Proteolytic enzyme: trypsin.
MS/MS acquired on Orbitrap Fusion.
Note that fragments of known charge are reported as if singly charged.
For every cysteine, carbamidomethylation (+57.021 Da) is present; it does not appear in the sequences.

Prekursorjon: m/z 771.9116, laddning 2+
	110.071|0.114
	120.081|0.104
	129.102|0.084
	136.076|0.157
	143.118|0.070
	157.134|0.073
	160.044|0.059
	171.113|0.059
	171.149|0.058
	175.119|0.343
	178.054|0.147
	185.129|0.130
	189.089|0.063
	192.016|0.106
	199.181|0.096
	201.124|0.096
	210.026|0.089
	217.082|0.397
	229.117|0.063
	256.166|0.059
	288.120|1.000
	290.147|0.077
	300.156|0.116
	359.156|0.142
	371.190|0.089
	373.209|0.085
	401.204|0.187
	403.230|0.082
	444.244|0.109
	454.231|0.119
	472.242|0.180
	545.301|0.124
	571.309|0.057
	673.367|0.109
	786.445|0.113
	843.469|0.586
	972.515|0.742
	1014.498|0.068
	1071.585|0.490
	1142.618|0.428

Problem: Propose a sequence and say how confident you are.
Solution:
#1 TDALAVEGLQAAIDR 99%

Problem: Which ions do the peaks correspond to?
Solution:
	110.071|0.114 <?>
	120.081|0.104 <?>
	129.102|0.084 <?>
	136.076|0.157 <?>
	143.118|0.070 <internal AV-CO>
	157.134|0.073 <internal AL-CO>
	160.044|0.059 <?>
	171.113|0.059 <internal AV>
	171.149|0.058 <?>
	175.119|0.343 <y1>
	178.054|0.147 <?>
	185.129|0.130 <internal AL>
	189.089|0.063 <a2>
	192.016|0.106 <?>
	199.181|0.096 <?>
	201.124|0.096 <internal VE-CO>
	210.026|0.089 <?>
	217.082|0.397 <b2>
	229.117|0.063 <internal VE>
	256.166|0.059 <internal ALA>
	288.120|1.000 <b3>
	290.147|0.077 <y2>
	300.156|0.116 <internal DAL>
	359.156|0.142 <?>
	371.190|0.089 <?>
	373.209|0.085 <a4>
	401.204|0.187 <b4>
	403.230|0.082 <y3>
	444.244|0.109 <a5>
	454.231|0.119 <b5-H2O>
	472.242|0.180 <b5>
	545.301|0.124 <y5>
	571.309|0.057 <b6>
	673.367|0.109 <y6>
	786.445|0.113 <y7>
	843.469|0.586 <y8>
	972.515|0.742 <y9>
	1014.498|0.068 <?>
	1071.585|0.490 <y10>
	1142.618|0.428 <y11>

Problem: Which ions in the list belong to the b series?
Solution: b2, b3, b4, b5 and b6.

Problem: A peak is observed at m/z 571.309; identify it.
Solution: m/z: 571.309 | Ion: b6 | Description: the first 6 residues (TDALAV), charge 1+

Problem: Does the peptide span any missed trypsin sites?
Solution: There are none.

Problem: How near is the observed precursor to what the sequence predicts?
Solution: m/z (calc) = 771.9097; error = +2.4 ppm.